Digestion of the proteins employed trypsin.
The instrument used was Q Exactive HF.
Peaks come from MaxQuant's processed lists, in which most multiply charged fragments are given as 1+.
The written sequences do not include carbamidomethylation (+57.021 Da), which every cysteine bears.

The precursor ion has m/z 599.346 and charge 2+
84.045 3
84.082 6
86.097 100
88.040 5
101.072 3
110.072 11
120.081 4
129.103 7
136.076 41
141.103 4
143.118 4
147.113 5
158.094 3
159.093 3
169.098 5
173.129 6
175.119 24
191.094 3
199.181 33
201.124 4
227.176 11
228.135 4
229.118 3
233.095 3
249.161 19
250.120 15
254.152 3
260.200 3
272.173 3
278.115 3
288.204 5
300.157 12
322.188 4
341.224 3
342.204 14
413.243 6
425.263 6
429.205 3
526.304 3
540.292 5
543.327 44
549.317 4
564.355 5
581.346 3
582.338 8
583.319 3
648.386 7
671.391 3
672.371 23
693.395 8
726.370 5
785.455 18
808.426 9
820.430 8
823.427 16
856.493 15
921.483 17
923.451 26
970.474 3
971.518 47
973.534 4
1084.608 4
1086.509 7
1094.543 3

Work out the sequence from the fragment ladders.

Precursor at m/z 599.346 and 2+, hence neutral mass 1196.677 Da.

y series (read from the C-terminus; start 19.018, water plus a proton):
y1 175.119: +156.101 = R
y(n) 543.327: +368.208 = a stretch that the mass alone does not identify
y(n) 672.371: +129.044 = E
y(n) 785.455: +113.084 = L/I
y(n) 856.493: +71.038 = A
y(n) 971.518: +115.025 = D
y(n) 1084.608: +113.090 = L/I
Step from the last y ion to MH+: 113.08 = L/I

b series | from N-terminus | start H+ (1.007):
b2 227.176: +226.169 = tentatively L/I + L/I
b3 342.204: +115.028 = D
b4 413.243: +71.039 = A

These steps get as far as LLDALE<gap 368.208>R, leaving the gaps open. Leu and Ile weigh the same, so both are written L.

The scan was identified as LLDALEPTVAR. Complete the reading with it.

368.208 Da is PTVA, whose residues add up to 368.206.
Calculated mass 1196.676 Da; observed 1196.677 Da.

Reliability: confident
Labelled peaks:
ion	m/z
imm. L/I	86.097
y9	971.518
y5	543.327
a2	199.181
y1	175.119
y6	672.371
y7	785.455
y8	856.493
b3	342.204
int. LDA	300.157
b2	227.176
b4	413.243
int. TV-CO	173.129
imm. D	88.040
int. TV	201.124
y10	1084.608
int. LD	229.118
y5-NH3	526.304
imm. E-H2O	84.045
y1-NH3	158.094